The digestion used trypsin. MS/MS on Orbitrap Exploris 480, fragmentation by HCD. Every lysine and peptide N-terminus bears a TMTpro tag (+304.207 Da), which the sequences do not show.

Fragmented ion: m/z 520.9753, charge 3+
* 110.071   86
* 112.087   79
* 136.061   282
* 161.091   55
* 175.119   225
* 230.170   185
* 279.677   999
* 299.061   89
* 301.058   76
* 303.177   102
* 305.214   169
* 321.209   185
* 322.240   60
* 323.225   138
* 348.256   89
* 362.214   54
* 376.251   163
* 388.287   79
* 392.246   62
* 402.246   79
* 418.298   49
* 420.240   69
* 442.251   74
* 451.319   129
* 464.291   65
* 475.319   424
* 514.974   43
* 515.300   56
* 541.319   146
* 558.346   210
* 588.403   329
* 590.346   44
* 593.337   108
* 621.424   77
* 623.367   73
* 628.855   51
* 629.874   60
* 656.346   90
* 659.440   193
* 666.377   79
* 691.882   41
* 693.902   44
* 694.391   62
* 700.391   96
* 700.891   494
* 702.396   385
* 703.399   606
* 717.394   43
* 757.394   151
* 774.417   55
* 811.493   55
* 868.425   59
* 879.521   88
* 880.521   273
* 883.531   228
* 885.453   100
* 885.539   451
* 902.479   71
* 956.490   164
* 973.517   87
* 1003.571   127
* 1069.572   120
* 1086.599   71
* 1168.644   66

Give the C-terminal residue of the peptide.
The residue is arginine (R).

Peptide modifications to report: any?
None to report.

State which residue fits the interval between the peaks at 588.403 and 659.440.
They sit 71.037 apart, and that matches alanine (A) (residue mass 71.037).

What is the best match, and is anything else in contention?
  AVLAQTDVRQR (99%)

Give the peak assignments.
112.087 is R-17 immonium | 175.119 is y1 | 279.677 is y4^2 | 303.177 is y2 | 305.214 is tag ion | 348.256 is a1 | 376.251 is b1 | 442.251 is y3-17 | 475.319 is b2 | 514.974 is parent-18^3 | 515.300 is parent-17^3 | 541.319 is y4-17 | 558.346 is y4 | 588.403 is b3 | 593.337 is y10^2 | 629.874 is b9^2 | 656.346 is y5-17 | 659.440 is b4 | 693.902 is b10^2 | 757.394 is y6-17 | 774.417 is y6 | 885.453 is y7-17 | 902.479 is y7 | 956.490 is y8-17 | 973.517 is y8 | 1003.571 is b7 | 1069.572 is y9-17 | 1086.599 is y9 | 1168.644 is y10-17